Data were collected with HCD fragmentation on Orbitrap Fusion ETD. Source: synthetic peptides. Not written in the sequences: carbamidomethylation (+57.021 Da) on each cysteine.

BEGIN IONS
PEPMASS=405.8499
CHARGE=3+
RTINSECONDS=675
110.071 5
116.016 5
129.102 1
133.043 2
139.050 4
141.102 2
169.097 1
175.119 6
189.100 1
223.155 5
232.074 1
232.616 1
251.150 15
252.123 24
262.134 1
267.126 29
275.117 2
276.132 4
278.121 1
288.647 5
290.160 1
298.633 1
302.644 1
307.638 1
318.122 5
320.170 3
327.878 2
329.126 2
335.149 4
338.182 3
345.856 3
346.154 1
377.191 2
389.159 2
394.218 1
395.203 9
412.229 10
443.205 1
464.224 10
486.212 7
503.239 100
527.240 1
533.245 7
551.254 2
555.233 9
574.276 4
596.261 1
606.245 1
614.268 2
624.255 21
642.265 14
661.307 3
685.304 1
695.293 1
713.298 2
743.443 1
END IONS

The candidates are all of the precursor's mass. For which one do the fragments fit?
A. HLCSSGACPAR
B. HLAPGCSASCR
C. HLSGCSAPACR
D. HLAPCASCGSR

HLSGCSAPACR, labeled C. The b and y ion matches total 7 for A, 3 for B, 13 for C and 2 for D.

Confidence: 0.99
Peak assignments: y4 503.239, y4 2+ 252.123, b6-H2O 624.255, b2 251.150, b6 642.265, b4 395.203, b5 555.233, y4-NH3 486.212, y1 175.119, H immonium 110.071, y2-NH3 318.122, a2 223.155, y2 335.149, y5 574.276, b3 338.182, y6 661.307, b3-H2O 320.170, a6 614.268, internal-PAC 329.126, y3-NH3 389.159, C(cam) immonium 133.043, internal-AP-CO 141.102, b7 713.298, b4-H2O 377.191, internal-AP 169.097, internal-AC 232.074, a5 527.240, b5 2+ 278.121, b7-H2O 695.293, a7 685.304, b4-H2O 2+ 189.100